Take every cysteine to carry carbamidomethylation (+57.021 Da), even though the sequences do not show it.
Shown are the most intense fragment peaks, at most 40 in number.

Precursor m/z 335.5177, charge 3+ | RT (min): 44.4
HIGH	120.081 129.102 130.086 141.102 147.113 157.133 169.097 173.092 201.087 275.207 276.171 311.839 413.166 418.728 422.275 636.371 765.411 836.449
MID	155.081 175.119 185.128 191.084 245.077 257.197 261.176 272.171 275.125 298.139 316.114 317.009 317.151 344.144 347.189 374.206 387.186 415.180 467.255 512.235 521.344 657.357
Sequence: APAEDVFKK - 99%
Formula: C46H73N11O14
Calculated monoisotopic mass: 1003.5338 Da
Error: -2.6 ppm
Explained intensity: 87%
Bonds covered: 8 of 8
Protein match: RNA-binding protein 6 (RBM6, P78332)
Precursor neutral mass: 1003.531 Da
Identified fragments:
Imm-F 120.08
y1-H2O 129.10
y1-NH3 130.09
a2 141.10
y1 147.11
b2 169.10
internal AE-CO 173.09
internal AE 201.09
internal ED 245.08
y2-H2O 257.20
y4^2 261.18
y2 275.21
internal FK 276.17
internal PAE 298.14
y8^3 311.84
internal AED 316.11
internal EDV 344.14
y6-H2O^2 374.21
internal PAED 413.17
internal AEDV 415.18
y7^2 418.73
y3 422.28
y8^2 467.26
internal PAEDV 512.24
y4 521.34
y5 636.37
y6 765.41
y7 836.45

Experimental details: The biological source of the sample is Homo sapiens. Sample conditions: run type: fraction series; strain: HEK293; material: cells; dose: 250 µg peptide; fraction: 05. The protein sample was treated with trypsin for digestion. Fragmentation: HCD.